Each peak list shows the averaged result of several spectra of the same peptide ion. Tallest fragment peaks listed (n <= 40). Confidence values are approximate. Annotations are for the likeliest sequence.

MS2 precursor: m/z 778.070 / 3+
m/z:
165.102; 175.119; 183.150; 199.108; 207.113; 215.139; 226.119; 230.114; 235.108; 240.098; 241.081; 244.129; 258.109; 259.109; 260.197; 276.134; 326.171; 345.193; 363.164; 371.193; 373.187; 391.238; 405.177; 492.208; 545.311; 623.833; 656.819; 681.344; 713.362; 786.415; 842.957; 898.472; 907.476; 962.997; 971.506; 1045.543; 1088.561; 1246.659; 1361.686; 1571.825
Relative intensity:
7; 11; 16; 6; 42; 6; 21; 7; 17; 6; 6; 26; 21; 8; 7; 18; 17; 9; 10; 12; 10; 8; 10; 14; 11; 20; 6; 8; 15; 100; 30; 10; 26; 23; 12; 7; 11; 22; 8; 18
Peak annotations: 260.197 = y2 | 391.238 = y3 | 1246.659 = y11 | 623.833 = y11 2+ | 1361.686 = y12 | 681.344 = y12 2+ | 1571.825 = y14 | 786.415 = y14 2+ | 842.957 = y15 2+ | 907.476 = y16 2+ | 1088.561 = y19 2+ | 244.129 = b3 | 226.119 = b3-H2O | 373.187 = b4-H2O | 207.113 = int(SF-CO) | 230.114 = int(QE-CO) | 235.108 = int(SF) | 240.098 = int(QE-H2O) | 258.109 = int(QE) | 276.134 = int(FQ) | 326.171 = int(PID) | 363.164 = int(SFQ) | 371.193 = int(QEL) | 405.177 = int(FQE) | 492.208 = int(SFQE) | 259.109 = int(QE) M+1
Potential peptides: {"GVSFQELPIDGNAAKREEMIK": 0.90}
PTMs: none
Chemical formula: C101H166N28O33S
Calculated mass: 2331.1893 Da
Explained intensity: 77%
Protein: Glutaredoxin 3 (grxC, P0AC62)
Species: Escherichia coli

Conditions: Taxon: Escherichia coli. Fragment ions were generated by HCD.